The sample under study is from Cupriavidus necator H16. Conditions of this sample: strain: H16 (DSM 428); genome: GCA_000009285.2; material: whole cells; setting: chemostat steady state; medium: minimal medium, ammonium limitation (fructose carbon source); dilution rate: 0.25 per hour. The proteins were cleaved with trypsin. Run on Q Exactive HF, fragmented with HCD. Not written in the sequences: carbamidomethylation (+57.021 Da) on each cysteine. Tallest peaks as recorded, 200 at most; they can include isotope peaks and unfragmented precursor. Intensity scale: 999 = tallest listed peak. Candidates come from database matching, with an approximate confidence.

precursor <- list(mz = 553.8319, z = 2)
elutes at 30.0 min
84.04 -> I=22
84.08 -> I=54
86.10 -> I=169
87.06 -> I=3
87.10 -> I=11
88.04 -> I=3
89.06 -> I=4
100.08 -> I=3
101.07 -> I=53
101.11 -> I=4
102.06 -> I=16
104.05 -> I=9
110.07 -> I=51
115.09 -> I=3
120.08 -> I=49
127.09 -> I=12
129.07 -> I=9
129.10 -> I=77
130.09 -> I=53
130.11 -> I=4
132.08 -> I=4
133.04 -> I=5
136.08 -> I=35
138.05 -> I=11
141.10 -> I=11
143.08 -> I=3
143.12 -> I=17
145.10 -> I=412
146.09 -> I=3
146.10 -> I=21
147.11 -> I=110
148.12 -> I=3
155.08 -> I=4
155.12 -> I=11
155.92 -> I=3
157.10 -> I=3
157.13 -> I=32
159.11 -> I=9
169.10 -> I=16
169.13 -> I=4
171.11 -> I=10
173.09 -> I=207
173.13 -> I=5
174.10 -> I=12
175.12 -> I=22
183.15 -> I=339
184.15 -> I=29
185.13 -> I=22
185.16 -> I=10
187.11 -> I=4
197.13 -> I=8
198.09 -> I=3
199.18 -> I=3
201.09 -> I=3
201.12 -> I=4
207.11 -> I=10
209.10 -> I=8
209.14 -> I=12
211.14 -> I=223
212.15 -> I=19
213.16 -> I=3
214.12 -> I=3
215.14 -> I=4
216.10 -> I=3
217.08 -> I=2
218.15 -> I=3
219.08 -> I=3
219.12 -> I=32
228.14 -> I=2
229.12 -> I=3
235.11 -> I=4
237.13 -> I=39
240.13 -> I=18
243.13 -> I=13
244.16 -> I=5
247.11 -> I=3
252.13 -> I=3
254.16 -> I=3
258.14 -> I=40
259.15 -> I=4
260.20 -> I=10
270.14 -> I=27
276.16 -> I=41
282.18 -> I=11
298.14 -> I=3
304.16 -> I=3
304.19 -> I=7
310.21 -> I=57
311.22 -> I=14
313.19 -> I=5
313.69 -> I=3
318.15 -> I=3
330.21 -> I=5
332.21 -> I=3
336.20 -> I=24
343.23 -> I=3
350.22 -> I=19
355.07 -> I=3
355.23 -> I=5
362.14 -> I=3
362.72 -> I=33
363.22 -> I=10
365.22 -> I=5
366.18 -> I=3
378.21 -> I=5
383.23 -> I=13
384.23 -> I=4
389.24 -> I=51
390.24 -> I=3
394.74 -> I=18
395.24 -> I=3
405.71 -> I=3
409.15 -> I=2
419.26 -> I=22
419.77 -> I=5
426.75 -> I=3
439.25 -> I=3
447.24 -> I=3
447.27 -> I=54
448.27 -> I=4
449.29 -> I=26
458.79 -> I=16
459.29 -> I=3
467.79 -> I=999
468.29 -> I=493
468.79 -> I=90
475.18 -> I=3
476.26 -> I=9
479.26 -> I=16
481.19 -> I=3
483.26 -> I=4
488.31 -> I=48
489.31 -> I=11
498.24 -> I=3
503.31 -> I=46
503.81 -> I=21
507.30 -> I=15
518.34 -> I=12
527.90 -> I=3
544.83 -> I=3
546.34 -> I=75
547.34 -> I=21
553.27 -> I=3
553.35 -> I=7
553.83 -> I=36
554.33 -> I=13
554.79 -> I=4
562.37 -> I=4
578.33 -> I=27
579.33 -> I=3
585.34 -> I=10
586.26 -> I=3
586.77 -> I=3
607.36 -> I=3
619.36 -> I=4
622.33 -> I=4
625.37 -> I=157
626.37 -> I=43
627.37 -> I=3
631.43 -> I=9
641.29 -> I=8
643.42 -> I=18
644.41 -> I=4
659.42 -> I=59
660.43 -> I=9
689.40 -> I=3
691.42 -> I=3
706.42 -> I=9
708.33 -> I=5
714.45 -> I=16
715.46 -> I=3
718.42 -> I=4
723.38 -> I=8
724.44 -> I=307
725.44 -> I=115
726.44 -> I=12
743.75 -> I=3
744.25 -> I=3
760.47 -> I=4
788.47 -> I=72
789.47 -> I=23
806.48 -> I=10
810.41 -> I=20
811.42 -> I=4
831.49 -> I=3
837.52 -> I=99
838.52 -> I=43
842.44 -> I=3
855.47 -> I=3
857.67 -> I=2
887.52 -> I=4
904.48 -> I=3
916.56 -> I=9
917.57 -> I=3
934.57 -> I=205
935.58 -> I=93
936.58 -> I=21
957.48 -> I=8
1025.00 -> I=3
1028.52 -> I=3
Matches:
* TAPIVHVLEK, probability 99%
Molecular formula: C51H87N13O14
Theoretical neutral mass: 1105.6495 Da
Matched intensity: 86%
Bonds covered: 9 of 9
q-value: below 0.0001
Source protein: Cyclic nucleotide-binding domain-containing protein (hoxI, Q79IN9)
Position in protein: 75-84
Taxon: Cupriavidus necator
Residues whose order the peaks leave open: none
Peak labels:
- 84.04: imm E-H2O
- 84.08: imm K-NH3
- 86.10: imm L/I
- 87.10: imm L/I 13C
- 101.11: imm K
- 102.06: imm E
- 110.07: imm H
- 129.10: y1-H2O
- 130.09: y1-NH3
- 130.11: y1-H2O 13C
- 141.10: internal AP-CO
- 145.10: a2
- 146.10: a2 13C
- 147.11: y1
- 148.12: y1 13C
- 155.08: b2-H2O
- 169.10: internal AP
- 173.09: b2
- 174.10: b2 13C
- 183.15: internal PI-CO
- 184.15: internal PI-CO 13C
- 185.16: internal IV-CO
- 209.14: internal VH-CO
- 211.14: internal PI
- 212.15: internal PI 13C
- 213.16: internal IV
- 215.14: internal LE-CO
- 237.13: internal VH
- 243.13: internal LE
- 252.13: b3-H2O
- 258.14: y2-H2O
- 259.15: y2-H2O 13C
- 270.14: b3
- 276.16: y2
- 282.18: internal API
- 310.21: internal PIV
- 311.22: internal PIV 13C
- 313.19: y5++
- 313.69: y5++ 13C
- 336.20: internal VHV
- 350.22: internal IVH
- 355.23: a4
- 362.72: y6++
- 363.22: y6++ 13C
- 365.22: b4-H2O
- 383.23: b4
- 384.23: b4 13C
- 389.24: y3
- 390.24: y3 13C
- 419.26: y7++
- 419.77: y7++ 13C
- 447.27: internal PIVH
- 448.27: internal PIVH 13C
- 449.29: internal IVHV
- 458.79: y8-H2O++
- 459.29: y8-H2O++ 13C
- 467.79: y8++
- 468.29: y8++ 13C
- 468.79: y8++ 13C2
- 479.26: internal HVLE
- 488.31: y4
- 489.31: y4 13C
- 503.31: y9++
- 503.81: y9++ 13C
- 544.83: precursor-H2O++
- 546.34: internal PIVHV
- 547.34: internal PIVHV 13C
- 553.83: precursor++
- 554.33: precursor++ 13C
- 607.36: y5-H2O
- 619.36: b6
- 625.37: y5
- 626.37: y5 13C
- 627.37: y5 13C2
- 659.42: internal PIVHVL
- 660.43: internal PIVHVL 13C
- 706.42: y6-H2O
- 718.42: b7
- 724.44: y6
- 725.44: y6 13C
- 726.44: y6 13C2
- 837.52: y7
- 838.52: y7 13C
- 916.56: y8-H2O
- 917.57: y8-H2O 13C
- 934.57: y8
- 935.58: y8 13C
- 936.58: y8 13C2
Probable co-eluting peptide: M(ox)VDGAGSAFSTDGFRK, charge 3, m/z 554.59; its peaks: b2 247.11, b3 362.14, y4 507.30, y5 622.33, y6 723.38, y7 810.41, y8 957.48, y9 1028.52